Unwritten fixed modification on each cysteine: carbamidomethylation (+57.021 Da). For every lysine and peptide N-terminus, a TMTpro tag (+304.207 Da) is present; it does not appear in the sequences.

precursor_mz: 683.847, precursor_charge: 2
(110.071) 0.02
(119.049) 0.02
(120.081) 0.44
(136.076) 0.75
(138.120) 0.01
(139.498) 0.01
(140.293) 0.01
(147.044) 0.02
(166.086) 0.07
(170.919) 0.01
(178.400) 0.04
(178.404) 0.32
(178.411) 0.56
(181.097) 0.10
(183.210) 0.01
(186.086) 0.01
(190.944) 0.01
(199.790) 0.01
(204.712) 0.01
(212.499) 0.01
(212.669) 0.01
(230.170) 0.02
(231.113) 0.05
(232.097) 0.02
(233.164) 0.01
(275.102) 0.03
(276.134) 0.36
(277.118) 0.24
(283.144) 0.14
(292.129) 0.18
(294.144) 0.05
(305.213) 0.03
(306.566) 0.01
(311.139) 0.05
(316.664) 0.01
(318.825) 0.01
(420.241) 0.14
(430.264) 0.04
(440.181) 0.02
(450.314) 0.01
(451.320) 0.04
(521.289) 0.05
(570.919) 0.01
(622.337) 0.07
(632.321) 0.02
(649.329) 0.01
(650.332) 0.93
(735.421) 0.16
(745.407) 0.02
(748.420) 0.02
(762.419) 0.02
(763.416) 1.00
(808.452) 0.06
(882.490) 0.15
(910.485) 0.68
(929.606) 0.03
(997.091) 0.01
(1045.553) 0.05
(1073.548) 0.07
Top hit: DTEIFYQF (confidence 99%)
Modified residues: only the fixed ones
Elemental formula: C59[13C]7H92N10[15N]2O19
From protein: Prolyl endopeptidase (PREP, P48147)
Protein's organism: Homo sapiens
Peak annotations:
(110.071) 0.02 = ?
(119.049) 0.02 = ?
(120.081) 0.44 = immonium F
(136.076) 0.75 = immonium Y
(138.120) 0.01 = ?
(139.498) 0.01 = ?
(140.293) 0.01 = ?
(147.044) 0.02 = ?
(166.086) 0.07 = y1
(170.919) 0.01 = ?
(178.400) 0.04 = ?
(178.404) 0.32 = ?
(178.411) 0.56 = ?
(181.097) 0.10 = ?
(183.210) 0.01 = ?
(186.086) 0.01 = ?
(190.944) 0.01 = ?
(199.790) 0.01 = ?
(204.712) 0.01 = ?
(212.499) 0.01 = ?
(212.669) 0.01 = ?
(230.170) 0.02 = ?
(231.113) 0.05 = ?
(232.097) 0.02 = ?
(233.164) 0.01 = ?
(275.102) 0.03 = ?
(276.134) 0.36 = y2-H2O
(277.118) 0.24 = y2-NH3
(283.144) 0.14 = internal-FY-CO
(292.129) 0.18 = internal-YQ
(294.144) 0.05 = y2
(305.213) 0.03 = intact tag
(306.566) 0.01 = ?
(311.139) 0.05 = internal-FY
(316.664) 0.01 = ?
(318.825) 0.01 = ?
(420.241) 0.14 = b1
(430.264) 0.04 = ?
(440.181) 0.02 = y3-NH3
(450.314) 0.01 = ?
(451.320) 0.04 = ?
(521.289) 0.05 = b2
(570.919) 0.01 = ?
(622.337) 0.07 = a3
(632.321) 0.02 = b3-H2O
(649.329) 0.01 = ?
(650.332) 0.93 = b3
(735.421) 0.16 = a4
(745.407) 0.02 = b4-H2O
(748.420) 0.02 = ?
(762.419) 0.02 = ?
(763.416) 1.00 = b4
(808.452) 0.06 = ?
(882.490) 0.15 = a5
(910.485) 0.68 = b5
(929.606) 0.03 = ?
(997.091) 0.01 = ?
(1045.553) 0.05 = a6
(1073.548) 0.07 = b6

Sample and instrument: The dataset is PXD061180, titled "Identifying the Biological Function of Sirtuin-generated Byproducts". Species: Homo sapiens. Recorded for this sample: strain: HCT116; material: cell lysate; extract: soluble fraction after 48-58 °C heat gradient; multiplexed treatments: water control, O-acetyl-ADP-ribose, ADP-ribose, nicotinamide, NAD, AMP (1 mM each). The peptides come from proteins digested with trypsin. The peptide ions were fragmented by HCD; the mass spectrometer was Orbitrap Fusion Lumos.